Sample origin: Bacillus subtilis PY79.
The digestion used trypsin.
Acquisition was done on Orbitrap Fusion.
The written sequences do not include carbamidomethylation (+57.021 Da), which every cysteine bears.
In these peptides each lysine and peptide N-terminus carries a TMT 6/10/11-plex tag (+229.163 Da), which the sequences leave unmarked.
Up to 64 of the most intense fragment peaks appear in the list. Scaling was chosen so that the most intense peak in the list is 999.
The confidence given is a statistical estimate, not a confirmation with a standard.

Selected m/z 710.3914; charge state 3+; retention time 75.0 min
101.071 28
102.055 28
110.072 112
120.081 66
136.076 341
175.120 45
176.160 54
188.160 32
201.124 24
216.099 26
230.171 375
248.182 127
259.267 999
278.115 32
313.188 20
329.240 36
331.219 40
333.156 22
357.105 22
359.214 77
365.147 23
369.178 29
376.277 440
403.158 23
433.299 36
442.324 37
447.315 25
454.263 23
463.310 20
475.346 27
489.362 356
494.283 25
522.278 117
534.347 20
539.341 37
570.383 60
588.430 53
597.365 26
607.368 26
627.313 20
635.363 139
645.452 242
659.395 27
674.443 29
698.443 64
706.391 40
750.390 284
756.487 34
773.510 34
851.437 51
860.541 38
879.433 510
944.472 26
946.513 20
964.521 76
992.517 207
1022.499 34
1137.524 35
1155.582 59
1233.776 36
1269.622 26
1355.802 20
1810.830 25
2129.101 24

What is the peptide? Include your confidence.
EYLDEIYNSQGVLK (99%)

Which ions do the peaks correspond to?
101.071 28 Imm-Q
102.055 28 Imm-E
110.072 112 ?
120.081 66 ?
136.076 341 Imm-Y
175.120 45 ?
176.160 54 ?
188.160 32 ?
201.124 24 ?
216.099 26 SQ internal
230.171 375 whole tag
248.182 127 ?
259.267 999 ?
278.115 32 YN internal
313.188 20 ?
329.240 36 ?
331.219 40 a1
333.156 22 ?
357.105 22 ?
359.214 77 b1
365.147 23 YNS internal
369.178 29 ?
376.277 440 y1
403.158 23 ?
433.299 36 ?
442.324 37 ?
447.315 25 ?
454.263 23 ?
463.310 20 ?
475.346 27 ?
489.362 356 y2
494.283 25 a2
522.278 117 b2
534.347 20 ?
539.341 37 ?
570.383 60 ?
588.430 53 y3
597.365 26 ?
607.368 26 a3
627.313 20 ?
635.363 139 b3
645.452 242 y4
659.395 27 ?
674.443 29 ?
698.443 64 ?
706.391 40 ?
750.390 284 b4
756.487 34 y5-NH3
773.510 34 y5
851.437 51 a5
860.541 38 y6
879.433 510 b5
944.472 26 ?
946.513 20 ?
964.521 76 a6
992.517 207 b6
1022.499 34 ?
1137.524 35 ?
1155.582 59 b7
1233.776 36 ?
1269.622 26 b8
1355.802 20 ?
1810.830 25 ?
2129.101 24 ?

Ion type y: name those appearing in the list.
y1, y2, y3, y4, y5 and y6.

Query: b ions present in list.
b1, b2, b3, b4, b5, b6, b7 and b8.

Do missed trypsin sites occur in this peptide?
None.

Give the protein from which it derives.
Spore coat protein (J5227_06670, A0A8I2B4X5), residues 179 to 192.